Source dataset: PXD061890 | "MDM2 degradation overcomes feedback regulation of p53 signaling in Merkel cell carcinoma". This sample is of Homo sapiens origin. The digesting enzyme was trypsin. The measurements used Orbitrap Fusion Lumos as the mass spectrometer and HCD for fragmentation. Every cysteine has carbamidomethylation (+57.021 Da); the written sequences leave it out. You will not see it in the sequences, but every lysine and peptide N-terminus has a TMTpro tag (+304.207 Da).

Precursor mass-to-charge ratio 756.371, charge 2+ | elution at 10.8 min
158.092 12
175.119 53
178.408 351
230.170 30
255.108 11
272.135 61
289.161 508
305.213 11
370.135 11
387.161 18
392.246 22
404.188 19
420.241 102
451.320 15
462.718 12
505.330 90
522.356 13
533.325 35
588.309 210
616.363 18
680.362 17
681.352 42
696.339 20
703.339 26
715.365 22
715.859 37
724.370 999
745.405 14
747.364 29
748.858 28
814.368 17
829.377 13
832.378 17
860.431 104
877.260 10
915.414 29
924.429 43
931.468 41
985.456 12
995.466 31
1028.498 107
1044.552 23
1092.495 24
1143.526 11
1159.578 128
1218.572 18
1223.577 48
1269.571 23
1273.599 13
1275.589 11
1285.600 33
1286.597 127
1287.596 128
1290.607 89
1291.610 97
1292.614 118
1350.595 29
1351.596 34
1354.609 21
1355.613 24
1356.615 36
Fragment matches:
y1 +R: 175.119
y2 +N: 289.161
y3 +D: 404.188
y5 +AI: 588.309
y6 +D: 703.339
y7 +E: 832.378
y9 +IM[Oxidation]: 1092.495
b1 +D: 420.241
b2 +I: 533.325
b3 +M[Oxidation]: 680.362
b5 +ED: 924.429
b6 +A: 995.466
b8 +ID: 1223.577
y1-NH3: 158.092
y2-NH3: 272.135
y3-NH3: 387.161
y7-H2O: 814.368
y8-CH4SO: 915.414
y9-CH4SO: 1028.498
b3-CH4SO: 616.363
b4-CH4SO: 745.405
b5-CH4SO: 860.431
b6-CH4SO: 931.468
b7-CH4SO: 1044.552
b8-CH4SO: 1159.578
a1: 392.246
a2: 505.330
p-CH4SO^2: 724.370
p-H2O^2: 747.364
tag ion: 305.213
Rank 1: DIM[Oxidation]EDAIDNR, probability 0.99
Formula: C55[13C]7H103N15[15N]2O24S
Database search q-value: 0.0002
From protein: Syntaxin-binding protein 3 (STXBP3, O00186)
Species: Homo sapiens
Residues whose order the peaks leave open: none